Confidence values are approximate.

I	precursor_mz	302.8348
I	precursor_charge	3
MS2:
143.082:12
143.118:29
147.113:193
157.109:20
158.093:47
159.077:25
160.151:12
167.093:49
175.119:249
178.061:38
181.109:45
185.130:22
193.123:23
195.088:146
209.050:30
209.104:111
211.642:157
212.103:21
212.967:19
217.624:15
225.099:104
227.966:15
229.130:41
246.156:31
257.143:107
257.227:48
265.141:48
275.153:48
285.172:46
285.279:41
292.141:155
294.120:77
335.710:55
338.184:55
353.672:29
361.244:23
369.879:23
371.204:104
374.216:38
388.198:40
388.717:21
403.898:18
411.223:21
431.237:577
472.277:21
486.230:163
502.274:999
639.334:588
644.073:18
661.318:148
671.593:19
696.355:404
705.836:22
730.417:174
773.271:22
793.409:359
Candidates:
#1 LPGHAGGAAR | 0.99
PTMs: none | Precursor error: -0.6 ppm | Bond coverage: 8 of 9 | Observed mass: 905.483 Da | Order not shown by the fragments: G7-A8
Labelled peaks: 143.082 int. AA; 157.109 y1-H2O; 158.093 y1-NH3; 167.093 int. GH-CO; 175.119 y1; 181.109 int. HA-CO; 195.088 int. GH; 209.104 int. HA; 229.130 y2-NH3; 246.156 y2; 265.141 y9^3; 292.141 int. PGH; 374.216 y4; 431.237 y5; 502.274 y6; 639.334 y7; 696.355 y8; 793.409 y9

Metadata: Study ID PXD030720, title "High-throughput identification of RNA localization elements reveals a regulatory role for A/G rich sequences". Origin (species): Mus musculus. enzyme=trypsin. Spectrometer: Q Exactive HF. Charge deconvolution was applied to those fragments whose charge was readable.